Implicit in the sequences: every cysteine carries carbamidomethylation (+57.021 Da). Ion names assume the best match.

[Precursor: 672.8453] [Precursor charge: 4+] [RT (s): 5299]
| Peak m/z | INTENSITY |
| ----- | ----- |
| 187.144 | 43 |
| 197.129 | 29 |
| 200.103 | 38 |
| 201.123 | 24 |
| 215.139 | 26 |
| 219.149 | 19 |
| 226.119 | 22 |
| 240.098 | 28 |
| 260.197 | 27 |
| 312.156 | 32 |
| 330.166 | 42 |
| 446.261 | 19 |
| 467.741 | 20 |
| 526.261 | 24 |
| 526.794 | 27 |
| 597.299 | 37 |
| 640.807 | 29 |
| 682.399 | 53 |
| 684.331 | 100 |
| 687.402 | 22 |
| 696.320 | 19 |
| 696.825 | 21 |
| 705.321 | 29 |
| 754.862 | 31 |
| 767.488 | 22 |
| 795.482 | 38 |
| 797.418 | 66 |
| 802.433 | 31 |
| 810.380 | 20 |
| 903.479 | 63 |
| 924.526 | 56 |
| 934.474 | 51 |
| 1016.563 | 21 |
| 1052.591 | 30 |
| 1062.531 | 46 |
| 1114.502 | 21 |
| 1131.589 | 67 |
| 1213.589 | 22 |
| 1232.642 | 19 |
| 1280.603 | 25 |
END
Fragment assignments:
526.261  y4
597.299  y5 +A
684.331  y6 +S
797.418  y7 +L
934.474  y8 +H
467.741  y8++
1062.531  y10 +GA
1280.603  y12 +SM
640.807  y12++
705.321  y13++ +E
754.862  y14++ +V
682.399  b6
795.482  b7 +L
924.526  b8 +E
1052.591  b9 +Q
526.794  b9++
696.320  y13-H2O++
810.380  y15-NH3++
767.488  a7
201.123  int. LS
226.119  int. PQ
696.825  y13-H2O++ isotope
Ranked matches:
1) KRPQTALEQQVESMGAHLSAYTSR, 0.99
Modifications: none; Molecular formula: C113H186N36O38S; Monoisotopic mass: 2687.3449 Da; Explained intensity: 58%; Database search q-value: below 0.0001; Residues whose order the peaks leave open: K1-A6, S13-M14, G15-A16, Y21-R24

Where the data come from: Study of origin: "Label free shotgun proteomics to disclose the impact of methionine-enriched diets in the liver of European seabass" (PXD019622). The sample analysed here came from Dicentrarchus labrax. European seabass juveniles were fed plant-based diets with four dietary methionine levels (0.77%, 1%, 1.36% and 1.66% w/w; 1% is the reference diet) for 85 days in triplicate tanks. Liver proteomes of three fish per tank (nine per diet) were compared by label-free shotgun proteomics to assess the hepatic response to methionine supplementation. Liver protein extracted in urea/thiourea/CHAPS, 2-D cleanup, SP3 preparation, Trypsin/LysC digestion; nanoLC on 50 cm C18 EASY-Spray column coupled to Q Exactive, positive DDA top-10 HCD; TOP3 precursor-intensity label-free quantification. Recorded for this sample: material: liver; time: 85 days of feeding. Protease for the digest: trypsin. The data come from Q Exactive.